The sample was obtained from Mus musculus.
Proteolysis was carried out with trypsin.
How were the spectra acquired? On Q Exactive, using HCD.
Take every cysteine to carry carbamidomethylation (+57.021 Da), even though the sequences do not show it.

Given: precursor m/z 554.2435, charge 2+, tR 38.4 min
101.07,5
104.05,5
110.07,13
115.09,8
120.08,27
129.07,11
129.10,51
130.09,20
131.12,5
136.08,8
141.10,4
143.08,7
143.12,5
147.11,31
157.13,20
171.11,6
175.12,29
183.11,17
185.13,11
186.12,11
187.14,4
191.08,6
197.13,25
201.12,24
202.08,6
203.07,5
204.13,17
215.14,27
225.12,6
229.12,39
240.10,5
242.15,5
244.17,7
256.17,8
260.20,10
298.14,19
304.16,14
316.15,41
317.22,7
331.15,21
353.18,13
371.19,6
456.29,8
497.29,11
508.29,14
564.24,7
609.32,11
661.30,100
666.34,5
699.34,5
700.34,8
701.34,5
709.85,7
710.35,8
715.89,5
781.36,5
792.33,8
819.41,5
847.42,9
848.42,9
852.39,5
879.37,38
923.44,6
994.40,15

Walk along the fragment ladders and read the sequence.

A precursor at m/z 554.2435 with charge 2+ means a neutral mass of 1106.472 Da.

y series, reading in from the C-terminus, initial value water plus a proton (19.018):
y1 175.12: +156.10 = R
y2 304.16: +129.04 = E
y4 564.24: +260.08 = perhaps E + M (order unknown)
y5 661.30: +97.06 = P
y6 792.33: +131.03 = M
y7 879.37: +87.04 = S
y8 994.40: +115.03 = D
What is left from the last y ion to MH+: 113.08 = L/I

Here is the b series, read from the N-terminus and starting from a proton (1.007):
b2 229.12: +228.11 = perhaps D + L/I, or E + V, or M + P (order unknown)
b3 316.15: +87.03 = S

These steps get as far as LDSMP<260.08>ER, leaving the gaps open. Each L may be isoleucine.

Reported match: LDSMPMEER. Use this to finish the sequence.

260.08: ME, 260.083 by calculation
Total: 1106.474 Da calculated, 1106.472 Da from the precursor.

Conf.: 0.99
Fragment matches:
Imm-M	104.05
y1	175.12
a2	201.12
internal-DS	203.07
b2	229.12
b3-H2O	298.14
y2	304.16
b3	316.15
y5^2	331.15
y4	564.24
y5	661.30
y6	792.33
y7	879.37
y8	994.40